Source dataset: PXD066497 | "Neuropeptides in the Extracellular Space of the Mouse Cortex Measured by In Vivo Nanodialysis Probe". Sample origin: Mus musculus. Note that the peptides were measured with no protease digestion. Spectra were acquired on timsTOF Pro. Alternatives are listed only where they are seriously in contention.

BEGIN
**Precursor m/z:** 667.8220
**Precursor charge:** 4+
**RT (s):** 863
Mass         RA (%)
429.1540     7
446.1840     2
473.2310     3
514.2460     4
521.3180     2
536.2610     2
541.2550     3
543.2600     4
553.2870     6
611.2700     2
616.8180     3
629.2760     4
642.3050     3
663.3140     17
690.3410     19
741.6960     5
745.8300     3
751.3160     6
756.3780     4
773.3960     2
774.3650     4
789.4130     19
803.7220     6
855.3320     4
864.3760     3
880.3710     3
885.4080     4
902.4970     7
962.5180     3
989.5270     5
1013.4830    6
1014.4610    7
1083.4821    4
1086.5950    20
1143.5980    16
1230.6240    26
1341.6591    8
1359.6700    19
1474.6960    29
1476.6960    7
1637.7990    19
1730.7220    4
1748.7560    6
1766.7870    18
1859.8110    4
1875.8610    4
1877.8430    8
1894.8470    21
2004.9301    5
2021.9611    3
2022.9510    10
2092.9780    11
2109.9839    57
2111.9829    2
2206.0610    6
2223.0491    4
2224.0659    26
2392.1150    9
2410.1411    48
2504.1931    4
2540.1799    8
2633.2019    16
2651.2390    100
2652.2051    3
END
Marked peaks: 553.2870 = y4, 690.3410 = y5, 789.4130 = y6, 902.4970 = y7, 989.5270 = y8, 1143.5980 = y10, 1230.6240 = y11, 1359.6700 = y12, 1474.6960 = y13, 1894.8470 = y16, 2022.9510 = y17, 2109.9839 = y18, 2223.0491 = y19, 741.6960 = y19³⁺, 803.7220 = y20³⁺, 2540.1799 = y21, 446.1840 = b3, 536.2610 = y4-NH3, 1341.6591 = y12-H2O, 1877.8430 = y16-NH3, 2004.9301 = y17-H2O, 2092.9780 = y18-NH3, 2206.0610 = y19-NH3, 2392.1150 = y20-NH3, 429.1540 = b3-NH3, 541.2550 = b4-H2O, 629.2760 = b5-NH3, 756.3780 = b6-H2O, 885.4080 = b7-NH3, 1013.4830 = b8-H2O, 1014.4610 = b8-NH3, 1748.7560 = b15-H2O, 663.3140 = p-H2O⁴⁺, 473.2310 = internal SKQE
Sequence: QMWISKQEYDESGPSIVHRKCF (0.99)
Modifications: none | Molecular formula: C118H178N32O35S2 | Monoisotopic mass: 2667.2574 Da | Mass error: +0.6 ppm | Matched intensity: 53% | Bonds covered: 15 of 21 | Observed mass: 2667.259 Da | Order not shown by the fragments: Q7-Y9, G13-P14, R19-F22